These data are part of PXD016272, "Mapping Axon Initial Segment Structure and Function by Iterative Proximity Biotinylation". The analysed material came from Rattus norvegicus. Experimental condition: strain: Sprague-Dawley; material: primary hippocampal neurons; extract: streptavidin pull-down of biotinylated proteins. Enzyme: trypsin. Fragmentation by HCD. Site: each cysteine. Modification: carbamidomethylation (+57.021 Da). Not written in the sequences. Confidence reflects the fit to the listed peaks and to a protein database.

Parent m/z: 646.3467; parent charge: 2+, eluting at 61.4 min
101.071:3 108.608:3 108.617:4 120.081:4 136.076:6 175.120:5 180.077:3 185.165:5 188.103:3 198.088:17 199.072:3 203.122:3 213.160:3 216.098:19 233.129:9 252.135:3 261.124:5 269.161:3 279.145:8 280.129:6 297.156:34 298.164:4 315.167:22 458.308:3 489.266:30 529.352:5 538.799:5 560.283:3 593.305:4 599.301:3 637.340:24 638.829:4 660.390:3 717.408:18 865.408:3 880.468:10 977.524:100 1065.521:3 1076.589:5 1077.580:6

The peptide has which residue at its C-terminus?
The residue is arginine (R).

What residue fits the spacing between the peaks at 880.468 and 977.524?
A difference of 97.056 is observed; it matches proline (P), residue mass 97.053.

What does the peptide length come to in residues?
It has 12 residues.

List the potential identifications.
QSVPYGMAAVIR - almost certain, 99%

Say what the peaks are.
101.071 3 a1
108.608 3 none
108.617 4 none
120.081 4 none
136.076 6 Imm-Y
175.120 5 y1
180.077 3 none
185.165 5 internal VI-CO
188.103 3 a2
198.088 17 b2-H2O
199.072 3 b2-NH3
203.122 3 none
213.160 3 internal VI
216.098 19 b2
233.129 9 internal PY-CO
252.135 3 none
261.124 5 internal PY
269.161 3 none
279.145 8 none
280.129 6 none
297.156 34 b3-H2O
298.164 4 none
315.167 22 b3
458.308 3 y4
489.266 30 y9²⁺
529.352 5 y5
538.799 5 y10²⁺
560.283 3 none
593.305 4 none
599.301 3 none
637.340 24 p-H2O²⁺
638.829 4 none
660.390 3 y6
717.408 18 y7
865.408 3 none
880.468 10 y8
977.524 100 y9
1065.521 3 none
1076.589 5 y10
1077.580 6 none